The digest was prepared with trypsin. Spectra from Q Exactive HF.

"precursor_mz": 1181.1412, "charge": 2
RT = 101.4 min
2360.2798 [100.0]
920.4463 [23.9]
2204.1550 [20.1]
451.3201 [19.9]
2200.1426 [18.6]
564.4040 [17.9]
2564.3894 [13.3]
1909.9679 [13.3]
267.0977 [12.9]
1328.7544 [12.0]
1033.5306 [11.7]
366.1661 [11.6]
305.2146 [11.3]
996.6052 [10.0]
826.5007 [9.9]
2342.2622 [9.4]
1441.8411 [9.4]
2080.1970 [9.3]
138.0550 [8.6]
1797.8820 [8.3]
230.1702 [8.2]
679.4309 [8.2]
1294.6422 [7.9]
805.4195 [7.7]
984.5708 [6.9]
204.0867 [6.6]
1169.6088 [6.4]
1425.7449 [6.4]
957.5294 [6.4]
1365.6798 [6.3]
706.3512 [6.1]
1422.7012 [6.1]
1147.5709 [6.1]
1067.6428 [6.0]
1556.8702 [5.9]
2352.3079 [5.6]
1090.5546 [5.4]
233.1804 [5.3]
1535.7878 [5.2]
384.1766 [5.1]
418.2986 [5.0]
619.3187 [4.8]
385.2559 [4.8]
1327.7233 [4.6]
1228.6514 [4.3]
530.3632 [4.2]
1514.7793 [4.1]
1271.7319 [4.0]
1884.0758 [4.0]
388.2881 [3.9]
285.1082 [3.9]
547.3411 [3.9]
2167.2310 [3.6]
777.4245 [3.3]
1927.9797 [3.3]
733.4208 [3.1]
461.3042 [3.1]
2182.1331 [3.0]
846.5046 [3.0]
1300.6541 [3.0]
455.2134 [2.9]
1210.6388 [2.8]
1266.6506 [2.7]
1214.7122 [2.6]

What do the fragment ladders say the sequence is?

For the precursor at m/z 1181.1412 in charge state 2+, the neutral mass is 2360.268 Da.

y series, C-terminal residue first, counted from water plus a proton (19.018):
y1 451.3201: +432.3023 = K(+304.21)
y2 564.4040: +113.0839 = L/I
y3 679.4309: +115.0269 = D
y4 826.5007: +147.0698 = F
y6 996.6052: +170.1045 = possibly A + V, or G + L/I
y7 1067.6428: +71.0376 = A
y8 1214.7122: +147.0694 = F
y9 1271.7319: +57.0197 = G
y10 1328.7544: +57.0225 = G
y11 1441.8411: +113.0867 = L/I
y12 1556.8702: +115.0291 = D
Subtracting the last y ion from MH+: 804.40 = a gap of unknown composition

Start at 1.007 (a proton) and follow the b series from the N-terminus:
b(n) 619.3187: +618.3114 = a gap of unknown composition
b(n) 706.3512: +87.0325 = S
b(n) 805.4195: +99.0683 = V
b(n) 920.4463: +115.0268 = D
b(n) 1033.5306: +113.0843 = L/I
b(n) 1090.5546: +57.0240 = G
b(n) 1147.5709: +57.0163 = G
b(n) 1294.6422: +147.0713 = F
b(n) 1365.6798: +71.0376 = A
b(n) 1422.7012: +57.0214 = G
b(n) 1535.7878: +113.0866 = L/I
b(n) 1797.8820: +262.0942 = possibly D + F, or M + M
(MH+ - H2O) less the final b ion: 545.38 = possibly K(+304.21) + L/I

Sequence with mass gaps: <gap 618.3114>SVDLGGFAGLFDLK[TMTpro]. L = Leu or Ile.

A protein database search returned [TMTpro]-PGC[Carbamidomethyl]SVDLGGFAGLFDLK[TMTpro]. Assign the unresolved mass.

- [TMTpro]-PGC[Carbamidomethyl]: calculated 618.312, observed 618.3114
The whole peptide comes to 2360.270 Da, against 2360.268 measured.

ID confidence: near certain, 99%
Peak annotations: 920.4463 is b6 | 451.3201 is y1 | 564.4040 is y2 | 1328.7544 is y10 | 1033.5306 is b7 | 305.2146 is tag ion | 996.6052 is y6 | 826.5007 is y4 | 1441.8411 is y11 | 1797.8820 is b15 | 679.4309 is y3 | 1294.6422 is b10 | 805.4195 is b5 | 1365.6798 is b11 | 706.3512 is b4 | 1422.7012 is b12 | 1147.5709 is b9 | 1067.6428 is y7 | 1556.8702 is y12 | 1090.5546 is b8 | 1535.7878 is b13 | 619.3187 is b3 | 1271.7319 is y9 | 777.4245 is a5 | 1266.6506 is a10 | 1214.7122 is y8